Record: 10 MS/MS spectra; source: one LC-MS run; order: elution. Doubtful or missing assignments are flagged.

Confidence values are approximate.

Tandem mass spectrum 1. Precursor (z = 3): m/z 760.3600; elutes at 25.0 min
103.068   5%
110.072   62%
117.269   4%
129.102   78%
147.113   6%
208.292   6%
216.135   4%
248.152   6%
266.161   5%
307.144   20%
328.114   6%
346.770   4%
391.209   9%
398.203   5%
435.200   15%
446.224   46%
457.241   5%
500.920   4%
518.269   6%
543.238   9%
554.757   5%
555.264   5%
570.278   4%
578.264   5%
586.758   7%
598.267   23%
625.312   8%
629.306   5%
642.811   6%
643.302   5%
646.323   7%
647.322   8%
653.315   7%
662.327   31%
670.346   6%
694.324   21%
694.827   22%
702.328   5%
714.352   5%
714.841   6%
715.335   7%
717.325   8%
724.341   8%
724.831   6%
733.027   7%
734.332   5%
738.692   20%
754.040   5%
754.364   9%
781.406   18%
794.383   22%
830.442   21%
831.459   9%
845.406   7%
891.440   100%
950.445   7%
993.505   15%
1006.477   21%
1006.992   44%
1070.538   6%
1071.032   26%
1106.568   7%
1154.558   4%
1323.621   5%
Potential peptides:
* RPMGQM(+15.99)KPDDSKPPVYGAC(+57.02)K picked at isotope +1	fairly high, 95%
Fragment assignments:
ion	m/z
y1	147.113
y2	307.144
y4	435.200
y5	598.267
y7	794.383
y8	891.440
y8(2+)	446.224
y10	1106.568
b5	570.278
b6	717.325
b7	845.406
b10(2+)	586.758
b12(2+)	694.324
y1-H2O	129.102
b6-CH4SO	653.315
b13-NH3(2+)	734.332
precursor-CH4SO(3+)	738.692
precursor-H2O(3+)	754.040
precursor-NH3(3+)	754.364
int(PDD)	328.114
int(PPVY)	457.241
int(PDDSK)	543.238
b12(2+) iso1	694.827

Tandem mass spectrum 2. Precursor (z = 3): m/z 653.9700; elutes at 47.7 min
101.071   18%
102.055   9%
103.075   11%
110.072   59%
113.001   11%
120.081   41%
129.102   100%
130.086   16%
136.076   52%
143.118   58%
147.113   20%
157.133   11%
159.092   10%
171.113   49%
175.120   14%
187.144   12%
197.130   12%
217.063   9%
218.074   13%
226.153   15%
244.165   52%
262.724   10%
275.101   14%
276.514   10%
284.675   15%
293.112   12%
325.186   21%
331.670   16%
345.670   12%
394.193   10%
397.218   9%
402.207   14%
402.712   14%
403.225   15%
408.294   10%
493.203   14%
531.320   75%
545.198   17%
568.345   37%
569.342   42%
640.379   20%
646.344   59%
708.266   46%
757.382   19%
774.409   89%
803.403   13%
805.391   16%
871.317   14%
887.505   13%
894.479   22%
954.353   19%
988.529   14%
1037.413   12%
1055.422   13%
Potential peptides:
* (+42.01)-DYSHYYTTIQDLRDK	low, 45%
Fragment assignments:
ion	m/z
y1	147.113
y4	531.320
y5	646.344
y6	774.409
y7	887.505
y8	988.529
b4	545.198
b5	708.266
b6	871.317
y1-H2O	129.102
y1-NH3	130.086
y6-NH3	757.382
b7-H2O	954.353
b8-H2O	1055.422
a2	293.112
imm(Q)	101.071
imm(H)	110.072
imm(Y)	136.076

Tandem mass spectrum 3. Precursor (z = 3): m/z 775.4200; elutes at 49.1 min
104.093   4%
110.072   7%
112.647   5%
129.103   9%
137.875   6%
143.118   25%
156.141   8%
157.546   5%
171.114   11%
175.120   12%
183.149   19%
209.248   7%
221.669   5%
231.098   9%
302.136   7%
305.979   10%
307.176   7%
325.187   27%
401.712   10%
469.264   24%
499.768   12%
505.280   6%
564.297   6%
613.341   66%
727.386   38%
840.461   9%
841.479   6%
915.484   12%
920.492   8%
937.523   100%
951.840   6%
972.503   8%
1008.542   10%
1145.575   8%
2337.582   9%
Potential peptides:
* KILEEEQLRPEREEQQLR picked at isotope +1	low, 60%
Fragment assignments:
ion	m/z
y1	175.120
y6(2+)	401.712
y11(2+)	727.386
b5(2+)	307.176

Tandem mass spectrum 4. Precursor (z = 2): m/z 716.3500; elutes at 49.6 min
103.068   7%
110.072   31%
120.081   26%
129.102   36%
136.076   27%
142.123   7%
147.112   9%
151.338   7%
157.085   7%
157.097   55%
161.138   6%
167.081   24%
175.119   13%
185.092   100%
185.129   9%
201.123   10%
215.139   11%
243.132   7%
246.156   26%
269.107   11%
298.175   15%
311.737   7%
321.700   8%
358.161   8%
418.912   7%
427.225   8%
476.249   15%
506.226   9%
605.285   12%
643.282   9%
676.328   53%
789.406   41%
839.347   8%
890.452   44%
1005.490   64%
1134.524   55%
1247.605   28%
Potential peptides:
* (+42.01)-AALEDTLAETEAR	fairly high, 85%
Fragment assignments:
ion	m/z
y1	175.119
y2	246.156
y4	476.249
y5	605.285
y6	676.328
y7	789.406
y8	890.452
y9	1005.490
y10	1134.524
y11	1247.605
b2	185.092
b3	298.175
b4	427.225
b6	643.282
b2-H2O	167.081
a2	157.097
int(AL)	185.129
int(TL)	215.139
int(LE)	243.132
int(LED)	358.161

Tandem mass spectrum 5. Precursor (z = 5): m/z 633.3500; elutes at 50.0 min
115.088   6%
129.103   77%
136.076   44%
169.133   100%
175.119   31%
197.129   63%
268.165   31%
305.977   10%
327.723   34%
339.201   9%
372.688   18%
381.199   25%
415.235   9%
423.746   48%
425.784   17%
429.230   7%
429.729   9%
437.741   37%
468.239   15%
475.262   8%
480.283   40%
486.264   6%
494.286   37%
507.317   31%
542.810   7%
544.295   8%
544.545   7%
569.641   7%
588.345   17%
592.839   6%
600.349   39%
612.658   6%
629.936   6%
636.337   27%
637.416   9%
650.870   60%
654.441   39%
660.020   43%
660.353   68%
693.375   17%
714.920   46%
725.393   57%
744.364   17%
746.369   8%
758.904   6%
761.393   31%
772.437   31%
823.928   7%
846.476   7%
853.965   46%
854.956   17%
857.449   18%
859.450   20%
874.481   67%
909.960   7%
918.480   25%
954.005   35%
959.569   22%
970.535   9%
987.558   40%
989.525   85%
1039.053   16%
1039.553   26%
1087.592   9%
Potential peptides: no confident match

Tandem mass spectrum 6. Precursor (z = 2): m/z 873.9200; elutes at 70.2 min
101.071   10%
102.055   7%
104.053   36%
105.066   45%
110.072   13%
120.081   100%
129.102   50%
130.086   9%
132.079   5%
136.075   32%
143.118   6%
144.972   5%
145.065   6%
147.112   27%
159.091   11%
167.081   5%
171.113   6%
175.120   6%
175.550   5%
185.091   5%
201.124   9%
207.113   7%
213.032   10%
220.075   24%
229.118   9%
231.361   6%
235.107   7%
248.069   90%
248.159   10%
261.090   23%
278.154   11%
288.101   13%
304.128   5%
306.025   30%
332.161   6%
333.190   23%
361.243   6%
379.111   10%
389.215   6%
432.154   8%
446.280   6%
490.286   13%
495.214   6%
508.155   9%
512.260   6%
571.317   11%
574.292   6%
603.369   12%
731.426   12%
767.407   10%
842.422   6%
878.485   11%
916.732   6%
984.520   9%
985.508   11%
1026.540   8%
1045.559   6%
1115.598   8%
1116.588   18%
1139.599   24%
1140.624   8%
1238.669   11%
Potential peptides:
* SC(+57.02)MEVNFFGALELTK picked at isotope +1	high, 99%
Fragment assignments:
ion	m/z
y1	147.112
y2	248.159
y3	361.243
y4	490.286
y5	603.369
y7	731.426
y10	1139.599
y11	1238.669
b2	248.069
b3	379.111
b4	508.155
y1-H2O	129.102
y1-NH3	130.086
a2	220.075
int(EV-CO)	201.124
int(EV)	229.118
int(ME)	261.090
int(FGAL)	389.215
imm(E)	102.055
imm(M)	104.053
imm(F)	120.081

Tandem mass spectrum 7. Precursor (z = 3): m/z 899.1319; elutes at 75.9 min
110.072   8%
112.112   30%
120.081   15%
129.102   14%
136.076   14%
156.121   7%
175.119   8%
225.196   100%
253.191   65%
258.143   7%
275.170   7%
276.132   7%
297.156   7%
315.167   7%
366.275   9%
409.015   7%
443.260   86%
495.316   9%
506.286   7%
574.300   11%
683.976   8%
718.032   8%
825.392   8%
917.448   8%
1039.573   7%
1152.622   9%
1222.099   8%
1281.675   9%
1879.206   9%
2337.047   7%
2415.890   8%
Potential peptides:
* (+26.02)-LLIEMEQRLEQGQAIDDLMPAQK	low, 40%
Fragment assignments:
ion	m/z
y2	275.170
y4	443.260
y5	574.300
y8	917.448
y21(2+)	1222.099
b2	253.191
b3	366.275
b4	495.316
b8	1039.573
b10	1281.675
y1-H2O	129.102
y2-NH3	258.143
a1	112.112
a2	225.196
int(PAQ)	297.156

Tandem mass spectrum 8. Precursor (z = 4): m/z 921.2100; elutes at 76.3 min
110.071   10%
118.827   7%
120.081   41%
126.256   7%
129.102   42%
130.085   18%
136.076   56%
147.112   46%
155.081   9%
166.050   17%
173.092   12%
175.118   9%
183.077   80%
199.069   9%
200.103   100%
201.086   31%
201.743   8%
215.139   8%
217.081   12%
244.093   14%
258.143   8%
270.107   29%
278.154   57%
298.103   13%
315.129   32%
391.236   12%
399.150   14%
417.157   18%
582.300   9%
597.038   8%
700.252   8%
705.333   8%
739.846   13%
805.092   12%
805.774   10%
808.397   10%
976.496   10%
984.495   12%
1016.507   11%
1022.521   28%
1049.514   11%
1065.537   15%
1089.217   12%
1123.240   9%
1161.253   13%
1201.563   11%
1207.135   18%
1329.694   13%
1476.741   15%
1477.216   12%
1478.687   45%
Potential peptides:
* AQDTAELFFEDIRLPASALLGEENKGFYYIMK picked at isotope +2	medium, 70%
* AQ(+0.98)DTAELFFEDIRLPASALLGEENKGFYYIMK picked at isotope +1	very low, 20%
Fragment assignments under the best match:
ion	m/z
y1	147.112
y2	278.154
y3	391.236
y9(2+)	582.300
y12	1478.687
y12(2+)	739.846
y21(2+)	1207.135
y21(3+)	805.092
y25(3+)	984.495
b2	200.103
b3	315.129
y1-H2O	129.102
y1-NH3	130.085
b2-NH3	183.077
b3-NH3	298.103
b4-NH3	399.150
int(TA-H2O)	155.081
int(TA)	173.092
int(DT-H2O)	199.069
int(AE)	201.086
int(DT)	217.081
int(QD)	244.093
int(DTAE)	417.157
imm(F)	120.081
imm(Y)	136.076

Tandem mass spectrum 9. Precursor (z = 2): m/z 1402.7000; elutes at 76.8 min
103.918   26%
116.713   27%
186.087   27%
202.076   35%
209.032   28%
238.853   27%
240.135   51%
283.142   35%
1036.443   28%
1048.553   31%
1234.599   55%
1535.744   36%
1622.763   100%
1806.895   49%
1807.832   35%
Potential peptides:
* NAPSPAATSSIAISGMIADEVQQRFEL picked at isotope +1	fairly high, 85%
Fragment assignments:
ion	m/z
y8	1048.553
y10	1234.599
y13	1535.744
y14	1622.763
y16	1806.895
b2	186.087
b3	283.142
int(PAA)	240.135

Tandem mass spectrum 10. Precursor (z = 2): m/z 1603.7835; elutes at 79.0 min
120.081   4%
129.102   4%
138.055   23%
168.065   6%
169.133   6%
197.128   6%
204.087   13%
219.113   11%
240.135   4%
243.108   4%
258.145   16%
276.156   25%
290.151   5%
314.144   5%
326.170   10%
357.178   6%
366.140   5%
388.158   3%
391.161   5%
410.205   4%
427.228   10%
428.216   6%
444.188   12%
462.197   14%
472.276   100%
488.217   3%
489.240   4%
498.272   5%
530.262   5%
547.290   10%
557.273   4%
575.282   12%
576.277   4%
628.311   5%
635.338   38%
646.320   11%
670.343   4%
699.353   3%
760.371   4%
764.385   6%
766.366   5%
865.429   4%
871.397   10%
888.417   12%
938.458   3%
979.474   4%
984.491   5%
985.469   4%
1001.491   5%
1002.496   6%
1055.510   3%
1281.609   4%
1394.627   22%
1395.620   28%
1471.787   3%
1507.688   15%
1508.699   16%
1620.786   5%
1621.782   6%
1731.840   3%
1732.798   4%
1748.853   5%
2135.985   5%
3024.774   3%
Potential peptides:
* AFAGDIANQLATDAVQILGGN(-17.03)GFNTEYPVEK	medium, 70%
Fragment assignments:
ion	m/z
y2	276.156
y4	472.276
y5	635.338
y6	764.385
y7	865.429
y8	979.474
y13	1394.627
y14	1507.688
y15	1620.786
y16	1748.853
b2	219.113
b3	290.151
b5	462.197
b6	575.282
b7	646.320
b8	760.371
b9	888.417
b10	1001.491
y1-H2O	129.102
y2-H2O	258.145
y16-NH3	1731.840
b5-H2O	444.188
b6-H2O	557.273
b7-H2O	628.311
b9-NH3	871.397
b10-NH3	984.491
b11-NH3	1055.510
a6	547.290
int(PV-CO)	169.133
int(PV)	197.128
int(NQ)	243.108
int(ANQ)	314.144
int(PVE)	326.170
int(AGDI)	357.178
int(FAGD)	391.161
int(IANQ)	427.228
imm(F)	120.081
b10 iso1	1002.496
y13 iso1	1395.620
y14 iso1	1508.699
y15 iso1	1621.782

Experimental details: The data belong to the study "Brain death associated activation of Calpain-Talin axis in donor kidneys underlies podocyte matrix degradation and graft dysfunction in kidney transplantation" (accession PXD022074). The sample comes from Homo sapiens. Experimental condition: run type: fraction series; material: kidney cortex biopsy, pooled; fraction: gel slice 15. enzyme=trypsin. Acquired on Q Exactive HF.